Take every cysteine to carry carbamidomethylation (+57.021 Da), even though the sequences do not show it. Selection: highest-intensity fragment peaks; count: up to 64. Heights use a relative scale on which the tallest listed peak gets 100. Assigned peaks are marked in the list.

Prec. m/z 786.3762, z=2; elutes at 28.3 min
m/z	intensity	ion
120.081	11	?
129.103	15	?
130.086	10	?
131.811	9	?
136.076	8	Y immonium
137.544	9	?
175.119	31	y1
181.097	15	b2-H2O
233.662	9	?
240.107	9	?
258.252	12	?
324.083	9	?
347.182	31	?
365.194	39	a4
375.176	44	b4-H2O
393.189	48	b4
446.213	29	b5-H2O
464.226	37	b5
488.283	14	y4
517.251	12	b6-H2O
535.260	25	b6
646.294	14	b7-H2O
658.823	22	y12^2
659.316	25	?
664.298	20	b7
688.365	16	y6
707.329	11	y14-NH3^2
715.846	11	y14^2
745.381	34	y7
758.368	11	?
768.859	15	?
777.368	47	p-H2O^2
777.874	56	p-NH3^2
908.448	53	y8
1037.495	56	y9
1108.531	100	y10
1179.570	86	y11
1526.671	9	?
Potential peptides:
* [Acetyl]-VGGHAAEYGAEALER (0.90)
Modified residues: acetylation on the N-terminus; Calculated monoisotopic mass: 1570.7376 Da; Mass error: +0.2 ppm; Share of listed intensity explained: 82%; Backbone bonds with an ion: 10 of 14; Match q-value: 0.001; Taxon: Bos taurus; Observed mass: 1570.738 Da; Order taken from the database: A10-E11, A12-E14

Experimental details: Species: Homo sapiens. Experimental condition: strain: A431; treatment: BH3-mimetic cocktail (ABT-737 plus S63845); dose: 2.5 µM ABT-737, 0.5 µM S63845. The digestion used trypsin. For these measurements the instrument was Orbitrap Eclipse and fragmentation was done by HCD.